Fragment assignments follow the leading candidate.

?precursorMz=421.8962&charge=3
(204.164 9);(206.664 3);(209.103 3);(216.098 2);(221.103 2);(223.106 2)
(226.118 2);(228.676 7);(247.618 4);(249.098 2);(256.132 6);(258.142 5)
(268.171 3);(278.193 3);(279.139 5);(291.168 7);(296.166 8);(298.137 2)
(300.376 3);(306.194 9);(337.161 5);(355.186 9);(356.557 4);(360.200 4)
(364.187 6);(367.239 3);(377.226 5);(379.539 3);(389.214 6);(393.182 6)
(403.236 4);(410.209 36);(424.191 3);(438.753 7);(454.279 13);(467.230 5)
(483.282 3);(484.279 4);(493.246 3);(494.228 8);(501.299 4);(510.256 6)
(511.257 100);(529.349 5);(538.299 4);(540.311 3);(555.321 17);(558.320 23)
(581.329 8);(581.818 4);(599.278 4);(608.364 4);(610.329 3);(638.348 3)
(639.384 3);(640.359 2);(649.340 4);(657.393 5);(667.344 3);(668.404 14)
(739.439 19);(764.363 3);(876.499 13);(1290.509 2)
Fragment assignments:
y2	268.171
y3	367.239
y5	555.321
y6	668.404
y7	739.439
y8	876.499
y8(2+)	438.753
y10(2+)	538.299
y11(2+)	581.818
b7(2+)	355.186
AQH internal	337.161
SAQH internal	424.191
Best hit: TSAQHALTSVSR(+6)
Match confidence: 0.99
Modified residues: a heavy SILAC label on R12; Formula: C45[13C]6H88N18O19; Calculated monoisotopic mass: 1262.6674 Da; Precursor mass error: -0.5 ppm; Share of listed intensity explained: 21%; Protein: C-X-C chemokine receptor type 4 (CXCR4, P61073); Protein positions: 311-322; Organism: Homo sapiens; Observed mass: 1262.667 Da; Residues the ladder does not order: A3-Q4, T8-S9, S11-R12

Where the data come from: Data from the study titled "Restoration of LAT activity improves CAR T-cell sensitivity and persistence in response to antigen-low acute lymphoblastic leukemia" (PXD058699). The sample is from Homo sapiens. Enzyme used for proteolysis: trypsin. The peptides were measured on Q Exactive HF-X. Fragments with a clear isotope pattern were recalculated as singly charged ions.